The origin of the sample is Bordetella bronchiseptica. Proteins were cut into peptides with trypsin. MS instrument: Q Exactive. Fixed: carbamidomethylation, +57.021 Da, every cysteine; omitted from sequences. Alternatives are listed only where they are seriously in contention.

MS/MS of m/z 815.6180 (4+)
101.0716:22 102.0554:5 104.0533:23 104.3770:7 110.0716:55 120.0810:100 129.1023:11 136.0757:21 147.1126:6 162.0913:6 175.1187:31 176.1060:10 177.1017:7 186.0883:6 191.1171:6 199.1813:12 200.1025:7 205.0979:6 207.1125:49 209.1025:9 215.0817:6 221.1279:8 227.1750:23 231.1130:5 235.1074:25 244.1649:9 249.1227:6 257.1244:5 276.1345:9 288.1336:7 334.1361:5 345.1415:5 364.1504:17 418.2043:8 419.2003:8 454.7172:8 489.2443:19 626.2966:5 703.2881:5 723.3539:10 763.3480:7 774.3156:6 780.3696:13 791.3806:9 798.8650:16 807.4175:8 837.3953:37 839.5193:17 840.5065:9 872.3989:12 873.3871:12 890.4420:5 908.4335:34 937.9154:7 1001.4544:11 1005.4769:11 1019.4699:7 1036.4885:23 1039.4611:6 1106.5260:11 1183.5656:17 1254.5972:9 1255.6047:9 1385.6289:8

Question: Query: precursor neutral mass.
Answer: Result 3258.443 Da; calc: (m/z − 1.00728) × 4.

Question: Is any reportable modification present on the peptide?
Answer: Modifications to report: none.

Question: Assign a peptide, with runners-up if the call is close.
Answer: SFEMAHAVQHTTGQAFMMAFQAGGPHAQDR
ID confidence: very high, 99%

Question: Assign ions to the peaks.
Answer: {"175.1187": "y1", "418.2043": "y3", "489.2443": "y4", "626.2966": "y5", "723.3539": "y6", "780.3696": "y7", "837.3953": "y8", "419.2003": "y8++", "908.4335": "y9", "454.7172": "y9++", "1036.4885": "y10", "1183.5656": "y11", "1254.5972": "y12", "1385.6289": "y13", "235.1074": "b2", "364.1504": "b3", "703.2881": "b6", "774.3156": "b7", "873.3871": "b8", "1001.4544": "b9", "763.3480": "b14++", "798.8650": "b15++", "872.3989": "b16++", "937.9154": "b17++", "1019.4699": "y10-NH3", "207.1125": "a2", "186.0883": "GQ internal", "200.1025": "QA internal", "209.1025": "AH internal", "257.1244": "GQA internal", "276.1345": "FQ internal", "101.0716": "immonium Q", "102.0554": "immonium E", "104.0533": "immonium M", "110.0716": "immonium H", "120.0810": "immonium F", "1255.6047": "y12 isotope"}

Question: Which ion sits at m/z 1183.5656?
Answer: The annotation at m/z 1183.5656 is y11, which stands for the last 11 residues (FQAGGPHAQDR), charge 1+.

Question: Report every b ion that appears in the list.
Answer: b2, b3, b6, b7, b8, b9, b14, b15, b16 and b17.